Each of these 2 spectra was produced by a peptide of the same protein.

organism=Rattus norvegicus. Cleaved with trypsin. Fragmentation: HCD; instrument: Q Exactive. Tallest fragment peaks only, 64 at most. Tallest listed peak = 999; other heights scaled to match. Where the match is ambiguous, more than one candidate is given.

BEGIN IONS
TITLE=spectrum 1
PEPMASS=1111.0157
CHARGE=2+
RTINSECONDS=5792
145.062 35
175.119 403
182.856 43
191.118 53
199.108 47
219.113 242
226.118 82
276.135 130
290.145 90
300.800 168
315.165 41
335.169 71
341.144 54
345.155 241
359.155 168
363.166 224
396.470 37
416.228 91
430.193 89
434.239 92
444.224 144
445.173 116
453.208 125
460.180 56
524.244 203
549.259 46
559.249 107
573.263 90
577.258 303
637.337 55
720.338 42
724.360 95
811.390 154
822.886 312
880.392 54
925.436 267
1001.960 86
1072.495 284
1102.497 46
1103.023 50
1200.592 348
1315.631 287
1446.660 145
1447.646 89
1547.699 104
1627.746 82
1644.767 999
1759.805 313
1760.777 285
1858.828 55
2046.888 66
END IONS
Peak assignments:
* 145.06 = internal GS
* 175.12 = y1
* 191.12 = a2
* 199.11 = internal PT
* 219.11 = b2
* 276.14 = b3
* 290.15 = y2
* 315.17 = internal AGSV
* 335.17 = a4
* 345.16 = b4-18
* 359.16 = internal GSVD
* 363.17 = b4
* 444.22 = b5-18
* 445.17 = internal DPTM
* 453.21 = y3
* 524.24 = y4
* 559.25 = b6-18
* 577.26 = b6
* 637.34 = y5
* 720.34 = internal PTMDKF
* 724.36 = y6
* 811.39 = y7
* 822.89 = y14^2
* 880.39 = y15^2
* 925.44 = y8
* 1001.96 = y18^2
* 1072.50 = y9
* 1102.50 = parent-17^2
* 1200.59 = y10
* 1315.63 = y11
* 1446.66 = y12
* 1547.70 = y13
* 1627.75 = y14-17
* 1644.77 = y14
* 1759.81 = y15
* 1858.83 = y16
* 2046.89 = b19
ID: FAGSVDPTMDKFNSSIAYDR
ID confidence: 99%

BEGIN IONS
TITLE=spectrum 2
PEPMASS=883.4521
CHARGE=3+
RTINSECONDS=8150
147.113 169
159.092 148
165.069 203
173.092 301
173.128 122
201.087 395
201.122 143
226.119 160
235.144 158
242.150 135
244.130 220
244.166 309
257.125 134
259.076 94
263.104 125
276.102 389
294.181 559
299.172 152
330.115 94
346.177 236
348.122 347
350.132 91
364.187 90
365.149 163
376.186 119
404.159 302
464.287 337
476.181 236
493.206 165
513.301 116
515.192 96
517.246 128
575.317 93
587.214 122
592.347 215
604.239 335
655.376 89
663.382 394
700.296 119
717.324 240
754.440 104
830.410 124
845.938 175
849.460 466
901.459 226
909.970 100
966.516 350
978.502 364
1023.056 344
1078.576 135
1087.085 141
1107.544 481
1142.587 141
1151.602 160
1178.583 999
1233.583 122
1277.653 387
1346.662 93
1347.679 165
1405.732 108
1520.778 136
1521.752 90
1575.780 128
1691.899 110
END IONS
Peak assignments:
* 147.11 = y1
* 159.09 = immonium W
* 173.09 = a2
* 201.09 = b2
* 242.15 = internal QI
* 244.13 = internal DK
* 257.13 = internal QQ
* 276.10 = internal M[+15.9949]Q
* 294.18 = y2
* 299.17 = internal LQG
* 330.12 = b3-18
* 348.12 = b3
* 404.16 = internal M[+15.9949]QQ
* 464.29 = y4
* 476.18 = b4
* 517.25 = internal M[+15.9949]QQI
* 575.32 = y5-17
* 587.21 = b5-17
* 592.35 = y5
* 604.24 = b5
* 663.38 = y6
* 700.30 = b6-17
* 717.32 = b6
* 830.41 = b7
* 845.94 = y15^2
* 849.46 = y7
* 901.46 = y16-17^2
* 909.97 = y16^2
* 966.52 = y17^2
* 978.50 = y8
* 1023.06 = y18^2
* 1078.58 = y19-17^2
* 1087.09 = y19^2
* 1107.54 = y9
* 1178.58 = y10
* 1277.65 = y11
* 1520.78 = y13
ID: AEM[+15.9949]QQILQGLDKVAEEWAQGIFK
ID confidence: 99%

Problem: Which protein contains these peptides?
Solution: Argininosuccinate lyase (Asl, P20673).

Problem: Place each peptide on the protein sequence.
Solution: FAGSVDPTMDKFNSSIAYDR (13-32), AEMQQILQGLDKVAEEWAQGIFK (58-80).

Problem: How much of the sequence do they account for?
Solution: 9%, that is 43 of 461 residues.